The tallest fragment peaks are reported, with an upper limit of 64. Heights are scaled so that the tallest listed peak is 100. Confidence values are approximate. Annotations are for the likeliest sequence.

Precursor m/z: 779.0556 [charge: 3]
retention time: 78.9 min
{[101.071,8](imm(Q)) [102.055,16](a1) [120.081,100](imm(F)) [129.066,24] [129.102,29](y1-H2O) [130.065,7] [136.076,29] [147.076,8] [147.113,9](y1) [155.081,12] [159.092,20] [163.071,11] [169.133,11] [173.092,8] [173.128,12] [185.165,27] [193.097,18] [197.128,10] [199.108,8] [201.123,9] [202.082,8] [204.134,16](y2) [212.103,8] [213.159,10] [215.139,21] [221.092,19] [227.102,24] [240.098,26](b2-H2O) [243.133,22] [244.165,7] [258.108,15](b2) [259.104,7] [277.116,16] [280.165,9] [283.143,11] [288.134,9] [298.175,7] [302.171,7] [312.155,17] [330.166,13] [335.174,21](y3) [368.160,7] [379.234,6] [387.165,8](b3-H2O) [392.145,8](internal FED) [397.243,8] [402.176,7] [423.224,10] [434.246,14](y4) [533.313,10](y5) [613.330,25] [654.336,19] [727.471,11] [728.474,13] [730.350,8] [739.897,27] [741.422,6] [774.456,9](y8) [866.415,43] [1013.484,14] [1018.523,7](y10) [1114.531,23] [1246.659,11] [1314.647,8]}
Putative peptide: EQFEDALKEVQDEGAIVVMGK
Chance of being right: 90%
Molecular formula: C101H163N25O36S; Calculated monoisotopic mass: 2334.1413 Da; Mass error: +1.6 ppm; Bond coverage: 8 of 20; Protein: DNA replication licensing factor MCM4 (dpa, Q26454); Residues: 840-860; Protein's organism: Drosophila melanogaster; Precursor neutral mass: 2334.145 Da; Order taken from the database: E1-Q2, F3-Q11, D12-E13, G14-I16

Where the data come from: In terms of species, the sample is from Drosophila melanogaster. Proteins were subjected to digestion with trypsin. Mass spectrometer Q Exactive, fragmentation HCD.